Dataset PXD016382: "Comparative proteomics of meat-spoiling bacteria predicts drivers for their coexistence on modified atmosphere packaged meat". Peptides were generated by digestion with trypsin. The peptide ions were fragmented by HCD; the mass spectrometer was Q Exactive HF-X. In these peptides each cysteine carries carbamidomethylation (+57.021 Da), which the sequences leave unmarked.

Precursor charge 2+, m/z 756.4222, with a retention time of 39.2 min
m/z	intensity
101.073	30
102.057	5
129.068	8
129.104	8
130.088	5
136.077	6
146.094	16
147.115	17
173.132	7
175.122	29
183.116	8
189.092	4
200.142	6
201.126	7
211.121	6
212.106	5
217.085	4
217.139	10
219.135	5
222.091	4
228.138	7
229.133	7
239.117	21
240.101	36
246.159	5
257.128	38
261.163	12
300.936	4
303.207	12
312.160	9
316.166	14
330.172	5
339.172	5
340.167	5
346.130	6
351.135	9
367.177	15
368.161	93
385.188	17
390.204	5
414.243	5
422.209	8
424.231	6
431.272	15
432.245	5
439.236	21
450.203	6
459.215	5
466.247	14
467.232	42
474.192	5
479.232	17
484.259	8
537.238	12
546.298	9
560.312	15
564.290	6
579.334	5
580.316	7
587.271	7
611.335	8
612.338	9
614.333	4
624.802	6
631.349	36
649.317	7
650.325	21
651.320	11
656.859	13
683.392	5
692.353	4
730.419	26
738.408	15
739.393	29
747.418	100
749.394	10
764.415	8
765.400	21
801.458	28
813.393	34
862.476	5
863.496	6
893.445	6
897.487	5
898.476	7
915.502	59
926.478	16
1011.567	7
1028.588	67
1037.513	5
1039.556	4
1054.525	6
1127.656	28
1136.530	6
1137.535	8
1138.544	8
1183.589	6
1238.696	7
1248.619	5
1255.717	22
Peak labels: y(1) 147.12, y(3) 303.21, y(4) 431.27, y(5) 560.31, y(6) 631.35, y(7) 730.42, y(8) 801.46, y(9) 915.50, y(10) 1028.59, y(11) 1127.66, y(12) 1255.72, b(2) 257.13, b(3) 385.19, b(4) 484.26, y(1)-H2O 129.10, y(1)-NH3 130.09, y(4)-NH3 414.24, y(9)-H2O 897.49, y(9)-NH3 898.48, y(10)-NH3 1011.57, y(12)-NH3 1238.70, y(13)-H2O^2 683.39, b(2)-H2O 239.12, b(2)-NH3 240.10, b(3)-H2O 367.18, b(3)-NH3 368.16, b(4)-H2O 466.25, b(4)-NH3 467.23, b(5)-H2O 579.33, b(5)-NH3 580.32, b(7)-H2O 764.42, b(7)-NH3 765.40, a(1) 101.07, a(2) 229.13, prec-H2O^2 747.42, int(QV-CO) 200.14, int(QV) 228.14, imm(E) 102.06
Best hit: QQQVLNAVAEQGVK
Conf.: secure, 99%
Calculated mass: 1510.8104 Da | Matched intensity: 61% | Neutral mass: 1510.830 Da | Stretches of unproven order: G12-V13